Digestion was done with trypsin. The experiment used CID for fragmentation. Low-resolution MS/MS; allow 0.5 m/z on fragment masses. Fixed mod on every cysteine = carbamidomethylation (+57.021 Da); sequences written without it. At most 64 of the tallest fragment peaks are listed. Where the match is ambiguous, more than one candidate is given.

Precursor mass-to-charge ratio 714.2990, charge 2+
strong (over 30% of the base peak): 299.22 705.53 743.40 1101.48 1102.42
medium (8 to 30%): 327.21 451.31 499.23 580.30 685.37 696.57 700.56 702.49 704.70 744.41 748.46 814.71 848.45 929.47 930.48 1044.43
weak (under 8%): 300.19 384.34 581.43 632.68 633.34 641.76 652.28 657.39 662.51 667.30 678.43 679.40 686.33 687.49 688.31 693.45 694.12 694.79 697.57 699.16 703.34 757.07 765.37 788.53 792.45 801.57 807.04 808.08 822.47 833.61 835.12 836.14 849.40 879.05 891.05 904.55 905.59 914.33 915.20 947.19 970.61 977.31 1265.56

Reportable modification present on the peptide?
No, none.

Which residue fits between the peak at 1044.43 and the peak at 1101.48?
The gap equals 57.05 and corresponds to glycine (G), which has a residue mass of 57.02.

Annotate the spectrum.
451.31 y_3, 580.30 y_4, 743.40 y_5, 929.47 y_6, 1044.43 y_7, 1101.48 y_8, 327.21 b_2, 384.34 b_3, 499.23 b_4, 685.37 b_5, 848.45 b_6, 977.31 b_7, 667.30 b_5-H2O, 299.22 a_2, 705.53 precursor-H2O^2+, 581.43 y_4 M+1, 686.33 b_5 M+1, 744.41 y_5 M+1, 849.40 b_6 M+1, 930.48 y_6 M+1, 1102.42 y_8 M+1

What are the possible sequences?
YYGDWYEFER [very strong]

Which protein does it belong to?
Apolipoprotein D (CGI_10018491, K1PRB6), residues 42 to 51 (shared; other genes: 1).

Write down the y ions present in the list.
y3, y4, y5, y6, y7 and y8.

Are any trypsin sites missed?
No missed cleavages.